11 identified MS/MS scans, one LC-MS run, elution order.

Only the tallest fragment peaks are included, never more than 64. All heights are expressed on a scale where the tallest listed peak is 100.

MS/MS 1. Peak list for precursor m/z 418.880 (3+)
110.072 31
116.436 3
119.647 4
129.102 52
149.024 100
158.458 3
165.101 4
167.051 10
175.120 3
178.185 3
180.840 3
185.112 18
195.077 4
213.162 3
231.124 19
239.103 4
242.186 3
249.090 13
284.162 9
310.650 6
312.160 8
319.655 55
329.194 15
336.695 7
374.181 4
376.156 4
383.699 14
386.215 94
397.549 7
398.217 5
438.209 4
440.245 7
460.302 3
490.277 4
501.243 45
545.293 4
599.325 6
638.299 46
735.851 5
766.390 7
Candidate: M[+15.9949]EVIKHDGPGR
Confidence in the match: almost certain
Competing matches: none close
Calculated mass: 1253.6187 Da
Measured neutral mass: 1253.618 Da
Peaks accounted for:
110.072 → immonium H
165.101 → y(3)²⁺
175.120 → y(1)
213.162 → VI internal
242.186 → IK internal
249.090 → a(2)
310.650 → y(6)-H2O²⁺
319.655 → y(6)²⁺
329.194 → y(3)
376.156 → b(3)
383.699 → y(7)²⁺
386.215 → y(4)
397.549 → prec-CH4SO³⁺
438.209 → KHDG internal
440.245 → y(8)²⁺
501.243 → y(5)
545.293 → y(10)-H2O²⁺
599.325 → b(5)-H2O
638.299 → y(6)
766.390 → y(7)

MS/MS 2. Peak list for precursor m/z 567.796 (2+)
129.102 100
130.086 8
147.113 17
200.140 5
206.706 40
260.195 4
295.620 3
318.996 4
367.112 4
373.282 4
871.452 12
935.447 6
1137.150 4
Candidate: AKDNDM[+15.9949]ALIK
Confidence in the match: highly likely
Competing matches: none close
Calculated mass: 1133.5751 Da
Measured neutral mass: 1133.577 Da
Peaks accounted for:
129.102 → y(1)-H2O
130.086 → y(1)-NH3
147.113 → y(1)
200.140 → b(2)
260.195 → y(2)
373.282 → y(3)
871.452 → y(8)-CH4SO
935.447 → y(8)

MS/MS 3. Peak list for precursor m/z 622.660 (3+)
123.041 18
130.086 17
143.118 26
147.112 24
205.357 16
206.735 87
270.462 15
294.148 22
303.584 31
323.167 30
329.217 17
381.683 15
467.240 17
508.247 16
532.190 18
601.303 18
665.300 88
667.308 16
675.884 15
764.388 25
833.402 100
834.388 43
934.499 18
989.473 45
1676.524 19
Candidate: FRVM[+15.9949]DPAVGLGNSIVM[+15.9949]K
Confidence in the match: almost certain
Competing matches: none close
Calculated mass: 1864.9539 Da
Measured neutral mass: 1864.958 Da
Peaks accounted for:
130.086 → y(1)-NH3
147.112 → y(1)
294.148 → y(2)
329.217 → y(3)-CH4SO
381.683 → b(6)²⁺
601.303 → b(5)-CH4SO
665.300 → b(5)
764.388 → y(7)
833.402 → b(7)
934.499 → y(9)
989.473 → b(9)

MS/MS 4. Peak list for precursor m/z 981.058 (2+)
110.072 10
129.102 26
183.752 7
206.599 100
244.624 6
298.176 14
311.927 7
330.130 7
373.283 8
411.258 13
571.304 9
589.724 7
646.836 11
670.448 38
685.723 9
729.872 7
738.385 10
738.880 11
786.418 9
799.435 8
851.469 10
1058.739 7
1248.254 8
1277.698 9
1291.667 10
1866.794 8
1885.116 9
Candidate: KAEELLDQNIHPSIIIK
Confidence in the match: highly likely
Competing matches: none close
Calculated mass: 1960.0993 Da
Measured neutral mass: 1960.101 Da
Peaks accounted for:
110.072 → immonium H
129.102 → y(1)-H2O
298.176 → PSI internal
330.130 → AEE internal
373.283 → y(3)
571.304 → b(5)
670.448 → y(6)
729.872 → b(13)-NH3²⁺
738.385 → b(13)²⁺
738.880 → b(13)²⁺ 13C
786.418 → b(14)-NH3²⁺
799.435 → b(7)
851.469 → b(15)²⁺
1277.698 → y(11)
1291.667 → b(11)

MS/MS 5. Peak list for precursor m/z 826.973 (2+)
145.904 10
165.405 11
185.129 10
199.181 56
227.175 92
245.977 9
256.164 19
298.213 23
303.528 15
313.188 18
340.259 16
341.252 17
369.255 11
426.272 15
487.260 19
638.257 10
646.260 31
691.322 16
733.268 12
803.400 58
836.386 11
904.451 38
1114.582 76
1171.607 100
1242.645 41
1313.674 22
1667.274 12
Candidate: LIIAAGPLTGTSAPTGGR
Confidence in the match: highly likely
Competing matches: none close
Calculated mass: 1651.9257 Da
Measured neutral mass: 1651.931 Da
Peaks accounted for:
185.129 → IA internal
199.181 → a(2)
227.175 → b(2)
256.164 → IAA internal
298.213 → IIA internal
313.188 → IAAG internal
340.259 → b(3)
487.260 → y(5)
803.400 → y(9)
904.451 → y(10)
1114.582 → y(12)
1171.607 → y(13)
1242.645 → y(14)
1313.674 → y(15)

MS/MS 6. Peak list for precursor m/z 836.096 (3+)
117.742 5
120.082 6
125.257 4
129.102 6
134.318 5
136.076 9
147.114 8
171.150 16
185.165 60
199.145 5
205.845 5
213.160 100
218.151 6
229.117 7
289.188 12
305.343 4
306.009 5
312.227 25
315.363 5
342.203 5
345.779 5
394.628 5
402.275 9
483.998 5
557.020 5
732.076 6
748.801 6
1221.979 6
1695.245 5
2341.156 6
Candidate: VLVVEDGPTLTHGGM[+15.9949]SFGAGYIAAK
Confidence in the match: highly likely
Competing matches: none close
Calculated mass: 2505.2574 Da
Measured neutral mass: 2505.266 Da
Peaks accounted for:
120.082 → immonium F
129.102 → y(1)-H2O
136.076 → immonium Y
147.114 → y(1)
171.150 → VV-CO internal
185.165 → a(2)
199.145 → VV internal
213.160 → b(2)
218.151 → y(2)
229.117 → VE internal
289.188 → y(3)
312.227 → b(3)
402.275 → y(4)

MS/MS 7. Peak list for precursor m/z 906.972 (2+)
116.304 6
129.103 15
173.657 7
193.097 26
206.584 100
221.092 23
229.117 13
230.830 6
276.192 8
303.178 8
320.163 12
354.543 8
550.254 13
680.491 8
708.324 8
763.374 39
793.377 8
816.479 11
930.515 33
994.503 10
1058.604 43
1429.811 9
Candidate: GYVEEIKNAM[+15.9949]FLVGAR
Confidence in the match: highly likely
Competing matches: none close
Calculated mass: 1811.9240 Da
Measured neutral mass: 1811.929 Da
Peaks accounted for:
193.097 → a(2)
221.092 → b(2)
303.178 → y(3)
320.163 → b(3)
930.515 → y(9)-CH4SO
994.503 → y(9)
1058.604 → y(10)-CH4SO

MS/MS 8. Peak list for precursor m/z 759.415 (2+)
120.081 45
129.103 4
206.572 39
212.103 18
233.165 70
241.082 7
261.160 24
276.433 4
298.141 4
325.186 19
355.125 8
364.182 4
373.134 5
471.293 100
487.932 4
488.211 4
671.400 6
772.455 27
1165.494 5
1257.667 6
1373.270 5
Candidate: FIEENITSIPNLK
Confidence in the match: highly likely
Competing matches: none close
Calculated mass: 1516.8137 Da
Measured neutral mass: 1516.815 Da
Peaks accounted for:
120.081 → immonium F
129.103 → y(1)-H2O
212.103 → PN internal
233.165 → a(2)
261.160 → b(2)
325.186 → IPN internal
355.125 → EEN-H2O internal
373.134 → EEN internal
471.293 → y(4)
671.400 → y(6)
772.455 → y(7)
1257.667 → y(11)

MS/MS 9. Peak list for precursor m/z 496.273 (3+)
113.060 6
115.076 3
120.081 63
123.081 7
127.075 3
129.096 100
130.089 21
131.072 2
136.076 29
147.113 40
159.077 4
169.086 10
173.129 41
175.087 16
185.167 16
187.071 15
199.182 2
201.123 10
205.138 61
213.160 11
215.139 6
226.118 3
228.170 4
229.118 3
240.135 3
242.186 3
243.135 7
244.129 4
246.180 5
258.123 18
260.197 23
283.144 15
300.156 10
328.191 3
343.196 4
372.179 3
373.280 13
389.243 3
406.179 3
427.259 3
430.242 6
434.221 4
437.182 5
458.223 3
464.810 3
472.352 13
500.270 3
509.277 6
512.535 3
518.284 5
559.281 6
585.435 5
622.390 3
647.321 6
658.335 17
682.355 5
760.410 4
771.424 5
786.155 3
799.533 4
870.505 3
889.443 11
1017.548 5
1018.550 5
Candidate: AGEIVKEIEELEK
Confidence in the match: highly likely
Competing matches: AGEIVKEIEEELK (less likely)
Calculated mass: 1485.7926 Da
Measured neutral mass: 1485.797 Da
Peaks accounted for for the leading candidate:
130.089 → y(1)-NH3
147.113 → y(1)
389.243 → y(3)
500.270 → y(4)-H2O
509.277 → y(8)²⁺
518.284 → y(4)
647.321 → y(5)
760.410 → y(6)
889.443 → y(7)
1017.548 → y(8)
1018.550 → y(8) 13C

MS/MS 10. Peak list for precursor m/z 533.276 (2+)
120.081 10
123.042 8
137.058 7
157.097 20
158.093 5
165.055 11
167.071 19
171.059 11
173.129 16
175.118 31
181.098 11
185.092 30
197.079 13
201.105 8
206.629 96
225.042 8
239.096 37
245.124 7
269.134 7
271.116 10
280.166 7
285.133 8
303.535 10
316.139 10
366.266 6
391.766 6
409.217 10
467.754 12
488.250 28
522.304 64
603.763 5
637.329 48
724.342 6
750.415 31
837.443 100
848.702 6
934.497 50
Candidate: MPSIDIFSR
Confidence in the match: almost certain
Competing matches: none close
Calculated mass: 1064.5325 Da
Measured neutral mass: 1064.537 Da
Peaks accounted for:
120.081 → immonium F
157.097 → PS-CO internal
158.093 → y(1)-NH3
175.118 → y(1)
185.092 → PS internal
201.105 → a(2)
245.124 → y(2)-NH3
409.217 → y(3)
467.754 → y(8)²⁺
522.304 → y(4)
637.329 → y(5)
750.415 → y(6)
837.443 → y(7)
934.497 → y(8)

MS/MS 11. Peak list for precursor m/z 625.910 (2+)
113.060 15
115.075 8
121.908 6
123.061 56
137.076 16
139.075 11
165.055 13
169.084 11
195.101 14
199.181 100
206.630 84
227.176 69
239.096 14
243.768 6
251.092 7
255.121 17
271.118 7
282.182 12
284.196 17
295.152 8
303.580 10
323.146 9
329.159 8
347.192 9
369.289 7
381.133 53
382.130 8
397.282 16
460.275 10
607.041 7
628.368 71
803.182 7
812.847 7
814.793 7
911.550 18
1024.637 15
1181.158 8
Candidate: ILLGLLPALAEK
Confidence in the match: almost certain
Competing matches: none close
Calculated mass: 1249.8010 Da
Measured neutral mass: 1249.805 Da
Peaks accounted for:
199.181 → a(2)
227.176 → b(2)
282.182 → LPA internal
284.196 → LLG internal
347.192 → y(3)
369.289 → a(4)
397.282 → b(4)
460.275 → y(4)
628.368 → y(6)
911.550 → y(9)
1024.637 → y(10)

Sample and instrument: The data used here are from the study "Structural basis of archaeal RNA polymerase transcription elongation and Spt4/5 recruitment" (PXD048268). The analysed material came from Pyrococcus furiosus. Sample details: strain: HisOnly; material: His-tag affinity eluate from cell lysate; genotype: plasmid expressing 6xHis-tag only; treatment: pulldown bait: His-tag only (control); time: 12 hours growth; medium: half-strength SME with yeast extract, peptone, pyruvate; setting: 95 °C, anaerobic. Digested with trypsin. The instrument in this experiment was Q Exactive HF.